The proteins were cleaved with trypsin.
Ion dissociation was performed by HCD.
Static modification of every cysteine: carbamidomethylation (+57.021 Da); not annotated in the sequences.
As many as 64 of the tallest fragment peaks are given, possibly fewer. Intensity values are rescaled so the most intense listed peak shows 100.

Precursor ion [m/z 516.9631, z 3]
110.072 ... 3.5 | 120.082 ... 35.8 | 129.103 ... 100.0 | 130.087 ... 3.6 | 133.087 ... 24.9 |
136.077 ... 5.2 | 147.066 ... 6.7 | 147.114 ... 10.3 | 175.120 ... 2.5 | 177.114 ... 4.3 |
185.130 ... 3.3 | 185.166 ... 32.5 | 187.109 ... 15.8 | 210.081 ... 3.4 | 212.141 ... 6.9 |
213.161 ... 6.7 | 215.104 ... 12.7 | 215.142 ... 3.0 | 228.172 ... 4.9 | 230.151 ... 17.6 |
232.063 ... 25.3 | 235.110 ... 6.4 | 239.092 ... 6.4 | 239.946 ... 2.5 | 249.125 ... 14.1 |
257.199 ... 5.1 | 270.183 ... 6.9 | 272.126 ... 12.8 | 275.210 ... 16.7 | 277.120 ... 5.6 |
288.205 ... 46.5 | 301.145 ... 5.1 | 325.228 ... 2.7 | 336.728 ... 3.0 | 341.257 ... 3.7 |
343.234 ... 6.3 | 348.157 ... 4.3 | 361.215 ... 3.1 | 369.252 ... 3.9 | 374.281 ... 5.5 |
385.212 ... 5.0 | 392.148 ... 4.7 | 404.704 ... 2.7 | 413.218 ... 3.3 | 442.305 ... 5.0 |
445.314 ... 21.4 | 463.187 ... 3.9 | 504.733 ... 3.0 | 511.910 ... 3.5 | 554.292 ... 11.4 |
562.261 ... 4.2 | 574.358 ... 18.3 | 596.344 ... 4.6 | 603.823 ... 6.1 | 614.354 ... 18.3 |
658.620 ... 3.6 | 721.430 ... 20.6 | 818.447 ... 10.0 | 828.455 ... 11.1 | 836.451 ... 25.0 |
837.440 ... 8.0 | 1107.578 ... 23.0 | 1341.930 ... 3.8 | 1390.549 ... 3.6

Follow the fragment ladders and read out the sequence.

Neutral precursor mass: 1547.867 Da, from m/z 516.9631 at charge 3+.

Start at 19.018 (water plus a proton) and follow the y series from the C-terminus:
y1 147.114: +128.096 = K
y2 275.210: +128.096 = K
y3 374.281: +99.071 = V
y4 445.314: +71.033 = A
y5 574.358: +129.044 = E
y6 721.430: +147.072 = F
y7 836.451: +115.021 = D
y? 1107.578: +271.127 = possibly D + R
What is left from the last y ion to MH+: 441.30 = a gap (residues unknown)

From a start of one proton (1.007), the b ions read from the N-terminal end:
b2 230.151: +229.144 = possibly K + T
b3 343.234: +113.083 = L/I
b4 442.305: +99.071 = V
b6 614.354: +172.049 = possibly D + G
b8 828.455: +214.101 = possibly D + V

Joining the ladders at b 614.354 and y 836.451: 99.08 = V

Putting the steps together: <229.144>LV<172.049>VDFEAVKK. This is not a full sequence. Mass does not tell L from I, so L stands for either.

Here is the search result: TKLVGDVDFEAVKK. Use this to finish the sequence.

229.144 Da is TK, whose residues add up to 229.143.
172.049 Da is GD, whose residues add up to 172.048.
The peptide's calculated mass is 1547.856 Da.

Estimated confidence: confident
Annotation:
mz,ion
129.10,y1-H2O
120.08,immonium F
836.45,y7
1107.58,y10
445.31,y4
721.43,y6
574.36,y5
614.35,b6
230.15,b2
275.21,y2
272.13,internal VGD
554.29,y10++
828.46,b8
147.11,y1
818.45,y7-H2O
270.18,internal LVG
212.14,b2-H2O
343.23,b3
603.82,y11++
374.28,y3
257.20,y2-H2O
385.21,internal LVGD
442.31,b4
392.15,internal DFE
596.34,b6-H2O
348.16,internal FEA
463.19,internal DFEA
341.26,internal KLV
130.09,y1-NH3
361.22,y6++
325.23,b3-H2O